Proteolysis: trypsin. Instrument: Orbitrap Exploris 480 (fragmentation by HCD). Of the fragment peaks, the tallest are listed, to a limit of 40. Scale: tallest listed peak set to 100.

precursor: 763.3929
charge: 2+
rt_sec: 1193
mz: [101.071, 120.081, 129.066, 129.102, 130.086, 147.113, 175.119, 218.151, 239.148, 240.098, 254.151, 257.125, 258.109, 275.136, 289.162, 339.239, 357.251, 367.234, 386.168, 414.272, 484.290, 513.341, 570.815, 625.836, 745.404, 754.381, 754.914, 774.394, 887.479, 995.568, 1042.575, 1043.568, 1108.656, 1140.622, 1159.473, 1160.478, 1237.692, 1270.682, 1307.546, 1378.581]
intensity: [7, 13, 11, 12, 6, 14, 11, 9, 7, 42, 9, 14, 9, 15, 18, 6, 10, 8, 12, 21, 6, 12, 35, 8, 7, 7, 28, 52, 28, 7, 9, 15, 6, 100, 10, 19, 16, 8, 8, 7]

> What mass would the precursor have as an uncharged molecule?
The expression (m/z − 1.00728) × 2 evaluates to 1524.771 Da.

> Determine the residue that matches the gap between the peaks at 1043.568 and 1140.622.
Subtraction gives 97.054, which matches the residue mass of proline (P) (97.053).

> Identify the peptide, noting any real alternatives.
(ac)-SQQPGVLPENMKR, 99%

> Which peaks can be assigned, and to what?
175.119 -> y1 | 774.394 -> y6 | 887.479 -> y7 | 1043.568 -> y9 | 1140.622 -> y10 | 570.815 -> y10++ | 258.109 -> b2 | 386.168 -> b3 | 625.836 -> y11-H2O++ | 240.098 -> b2-H2O | 254.151 -> internal-PGV | 257.125 -> internal-QQ | 367.234 -> internal-PGVL | 101.071 -> imm(Q)
Likely co-fragmented peptide: VRVENGNLIIENR/2 at m/z 763.44, with 289.162 -> y2 | 484.290 -> b4 | 995.568 -> b9 | 1108.656 -> b10 | 1237.692 -> b11 | 1270.682 -> y11